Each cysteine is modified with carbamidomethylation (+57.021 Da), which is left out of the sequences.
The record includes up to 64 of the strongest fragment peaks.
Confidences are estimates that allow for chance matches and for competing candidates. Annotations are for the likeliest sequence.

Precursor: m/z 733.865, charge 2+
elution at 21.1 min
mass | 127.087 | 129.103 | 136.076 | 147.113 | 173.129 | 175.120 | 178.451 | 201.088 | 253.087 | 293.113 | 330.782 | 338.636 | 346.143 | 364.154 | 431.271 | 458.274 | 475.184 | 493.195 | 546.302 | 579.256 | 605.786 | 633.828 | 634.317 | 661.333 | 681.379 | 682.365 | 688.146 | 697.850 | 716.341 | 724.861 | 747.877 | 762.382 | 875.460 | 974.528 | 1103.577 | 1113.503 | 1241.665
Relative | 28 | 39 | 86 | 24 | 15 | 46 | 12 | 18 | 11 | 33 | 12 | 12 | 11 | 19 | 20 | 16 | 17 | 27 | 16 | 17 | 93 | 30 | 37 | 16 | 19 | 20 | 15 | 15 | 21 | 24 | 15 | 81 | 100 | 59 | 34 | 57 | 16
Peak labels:
  175.120 y1
  431.271 y3
  546.302 y4
  661.333 y5
  762.382 y6
  875.460 y7
  974.528 y8
  1103.577 y9
  633.828 y10^2
  201.088 b2
  364.154 b3
  493.195 b4
  346.143 b3-H2O
  475.184 b4-H2O
  724.861 p-H2O^2
  293.113 int YE
  136.076 Y immonium
Interpretation: EAYEVLTDDQKR 90%
Mods: none
Molecular formula: C62H99N17O24
Calculated monoisotopic mass: 1465.7049 Da
Bonds covered: 9 of 11
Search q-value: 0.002
Observed mass: 1465.715 Da
Order taken from the database: E1-A2, Q10-K11

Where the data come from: Enzymatic digestion was performed using trypsin. The instrument was LTQ Orbitrap Elite, and the fragmentation method was HCD.